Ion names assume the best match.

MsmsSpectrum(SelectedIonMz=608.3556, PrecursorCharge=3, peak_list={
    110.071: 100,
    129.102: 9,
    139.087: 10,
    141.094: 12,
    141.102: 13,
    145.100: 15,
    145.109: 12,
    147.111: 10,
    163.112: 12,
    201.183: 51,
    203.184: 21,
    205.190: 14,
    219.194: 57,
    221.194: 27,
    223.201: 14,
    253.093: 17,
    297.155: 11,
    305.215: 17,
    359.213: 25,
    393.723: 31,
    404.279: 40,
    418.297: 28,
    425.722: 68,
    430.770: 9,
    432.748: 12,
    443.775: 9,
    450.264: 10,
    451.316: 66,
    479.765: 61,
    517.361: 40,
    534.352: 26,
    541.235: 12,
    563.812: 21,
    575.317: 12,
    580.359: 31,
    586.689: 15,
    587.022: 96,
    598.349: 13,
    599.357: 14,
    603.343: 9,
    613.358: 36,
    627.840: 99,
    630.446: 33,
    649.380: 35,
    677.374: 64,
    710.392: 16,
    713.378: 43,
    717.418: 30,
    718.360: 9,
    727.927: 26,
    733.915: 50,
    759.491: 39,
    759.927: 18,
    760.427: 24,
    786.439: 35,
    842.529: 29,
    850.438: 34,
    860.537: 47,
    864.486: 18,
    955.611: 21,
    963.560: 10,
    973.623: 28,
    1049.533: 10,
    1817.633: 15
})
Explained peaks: y1 +K[iTRAQ8plex] at 451.316, y2 +M[Oxidation] at 598.349, y3 +D at 713.378, y4 +H at 850.438, y4^2 at 425.722, y9^2 at 710.392, b1 +[iTRAQ8plex]-V at 404.279, b2 +L at 517.361, b3 +I at 630.446, b4 +E at 759.491, b5 +T at 860.537, b6 +I at 973.623, b8^2 +HD at 613.358, y2-CH4SO at 534.352, y3-CH4SO at 649.380, y4-CH4SO at 786.439, y4-CH4SO^2 at 393.723, b5-H2O at 842.529, b6-H2O at 955.611, prec-CH4SO^3 at 587.022, imm(H) at 110.071, whole tag at 305.215
Proposed sequence: [iTRAQ8plex]-VLIETIHDM[Oxidation]K[iTRAQ8plex]
ID confidence: confident
Modified residues: an iTRAQ 8-plex tag on the N-terminus, oxidation on M9 and an iTRAQ 8-plex tag on K10
Theoretical neutral mass: 1822.0484 Da
Precursor mass error: -1.9 ppm
Intensity explained: 49%
Backbone bonds with an ion: 9 of 9
Order not fixed by the main ion series: none

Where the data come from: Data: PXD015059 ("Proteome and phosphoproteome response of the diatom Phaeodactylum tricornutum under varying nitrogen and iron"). organism=Phaeodactylum tricornutum. Sample details: material: cells; fraction: fraction 2. Acquired on LTQ Orbitrap Velos.